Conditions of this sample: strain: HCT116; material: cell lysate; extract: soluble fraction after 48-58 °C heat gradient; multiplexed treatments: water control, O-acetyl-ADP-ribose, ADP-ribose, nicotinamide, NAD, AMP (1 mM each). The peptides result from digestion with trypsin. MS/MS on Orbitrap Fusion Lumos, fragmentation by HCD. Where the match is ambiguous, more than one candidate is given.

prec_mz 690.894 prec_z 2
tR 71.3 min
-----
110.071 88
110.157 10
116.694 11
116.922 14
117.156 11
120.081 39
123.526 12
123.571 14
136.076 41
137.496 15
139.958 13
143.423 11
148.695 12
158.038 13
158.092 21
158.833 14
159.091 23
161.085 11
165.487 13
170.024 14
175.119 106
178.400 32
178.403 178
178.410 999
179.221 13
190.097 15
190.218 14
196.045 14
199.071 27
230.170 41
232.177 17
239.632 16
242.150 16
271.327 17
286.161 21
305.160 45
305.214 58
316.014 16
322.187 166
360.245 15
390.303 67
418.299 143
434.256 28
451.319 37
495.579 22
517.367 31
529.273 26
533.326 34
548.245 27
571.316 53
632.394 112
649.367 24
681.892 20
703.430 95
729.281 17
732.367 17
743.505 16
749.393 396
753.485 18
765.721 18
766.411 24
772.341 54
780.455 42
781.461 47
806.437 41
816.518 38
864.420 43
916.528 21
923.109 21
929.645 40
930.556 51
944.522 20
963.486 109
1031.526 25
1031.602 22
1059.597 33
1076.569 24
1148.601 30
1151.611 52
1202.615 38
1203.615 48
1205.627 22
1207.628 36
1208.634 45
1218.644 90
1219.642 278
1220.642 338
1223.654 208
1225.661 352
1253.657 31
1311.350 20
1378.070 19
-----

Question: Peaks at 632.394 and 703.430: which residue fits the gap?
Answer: The separation is 71.036, consistent with alanine (A) at residue mass 71.037.

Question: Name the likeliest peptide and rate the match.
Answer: [+304.2071]-IVDALNEFR [secure, 99%]

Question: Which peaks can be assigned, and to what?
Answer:
- 175.119: y1 +R
- 322.187: y2 +F
- 749.393: y6
- 864.420: y7 +D
- 963.486: y8 +V
- 418.299: b1 +[+304.2071]-I
- 517.367: b2 +V
- 632.394: b3 +D
- 703.430: b4 +A
- 816.518: b5 +L
- 930.556: b6 +N
- 1059.597: b7 +E
- 158.092: y1-NH3
- 305.160: y2-NH3
- 548.245: y4-NH3
- 732.367: y6-NH3
- 390.303: a1
- 1031.602: a7
- 681.892: precursor-H2O^2
- 120.081: Imm-F
- 305.214: intact tag

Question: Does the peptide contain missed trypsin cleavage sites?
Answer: None.

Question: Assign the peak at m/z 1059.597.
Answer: Ion: b7. m/z: 1059.597. Corresponds to the first 7 residues (IVDALNE), charge 1+.

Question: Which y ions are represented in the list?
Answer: y1, y2, y6, y7 and y8.